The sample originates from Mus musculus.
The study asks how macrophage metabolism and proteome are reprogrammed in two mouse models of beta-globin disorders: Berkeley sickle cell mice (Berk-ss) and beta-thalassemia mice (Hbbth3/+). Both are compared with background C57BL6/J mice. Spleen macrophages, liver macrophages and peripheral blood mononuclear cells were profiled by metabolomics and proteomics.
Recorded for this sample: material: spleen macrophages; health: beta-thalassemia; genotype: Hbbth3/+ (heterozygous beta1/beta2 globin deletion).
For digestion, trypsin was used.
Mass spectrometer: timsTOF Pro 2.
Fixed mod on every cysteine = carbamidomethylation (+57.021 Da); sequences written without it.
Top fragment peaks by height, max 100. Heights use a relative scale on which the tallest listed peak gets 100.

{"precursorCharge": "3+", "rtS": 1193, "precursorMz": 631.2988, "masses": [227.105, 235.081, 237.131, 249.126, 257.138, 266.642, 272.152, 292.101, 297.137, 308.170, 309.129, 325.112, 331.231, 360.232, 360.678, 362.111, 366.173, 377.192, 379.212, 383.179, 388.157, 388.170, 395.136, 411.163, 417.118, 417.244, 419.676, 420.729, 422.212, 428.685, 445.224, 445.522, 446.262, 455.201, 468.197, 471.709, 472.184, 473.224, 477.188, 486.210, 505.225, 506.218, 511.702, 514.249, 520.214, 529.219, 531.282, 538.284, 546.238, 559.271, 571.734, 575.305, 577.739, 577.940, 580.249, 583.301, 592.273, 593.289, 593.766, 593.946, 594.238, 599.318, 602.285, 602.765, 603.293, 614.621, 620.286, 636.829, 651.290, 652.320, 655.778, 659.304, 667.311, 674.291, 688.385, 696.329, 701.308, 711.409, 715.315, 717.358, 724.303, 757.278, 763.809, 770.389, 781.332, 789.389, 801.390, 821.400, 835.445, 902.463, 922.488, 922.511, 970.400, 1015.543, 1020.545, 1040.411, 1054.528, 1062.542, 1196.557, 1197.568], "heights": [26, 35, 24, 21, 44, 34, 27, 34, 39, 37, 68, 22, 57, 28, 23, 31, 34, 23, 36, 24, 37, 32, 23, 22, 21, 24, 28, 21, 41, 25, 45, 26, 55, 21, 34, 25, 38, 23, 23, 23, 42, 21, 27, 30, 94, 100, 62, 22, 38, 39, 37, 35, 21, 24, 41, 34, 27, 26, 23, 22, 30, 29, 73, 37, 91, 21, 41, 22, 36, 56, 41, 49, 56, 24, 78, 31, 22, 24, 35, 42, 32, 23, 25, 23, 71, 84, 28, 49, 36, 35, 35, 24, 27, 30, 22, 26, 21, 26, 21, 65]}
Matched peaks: 331.23 = y3+, 446.26 = y4+, 575.31 = y5+, 688.39 = y6+, 835.45 = y7+, 922.49 = y8+, 1196.56 = y10+, 667.31 = y11++, 309.13 = b3+, 422.21 = b4+, 559.27 = b5+, 696.33 = b6+, 428.69 = b7++, 970.40 = b8+, 529.22 = b9++, 659.30 = b11++, 781.33 = b13++, 235.08 = b2-NH3+, 292.10 = b3-NH3+, 419.68 = b7-H2O++, 477.19 = b8-NH3++, 1040.41 = b9-NH3+, 520.21 = b9-H2O++, 594.24 = b10-NH3++, 308.17 = HGL internal, 362.11 = CNS internal, 505.23 = FLED internal
Possible sequences:
  NHGLHHCNSFLEDLAK (confident, 99%)
Mods: only the fixed ones
Calculated monoisotopic mass: 1890.8795 Da
Explained intensity: 34%
From protein: Nck-associated protein 1-like (Nckap1l, Q8K1X4)
Observed mass: 1890.875 Da
Order not fixed by the main ion series: N1-G3, L14-K16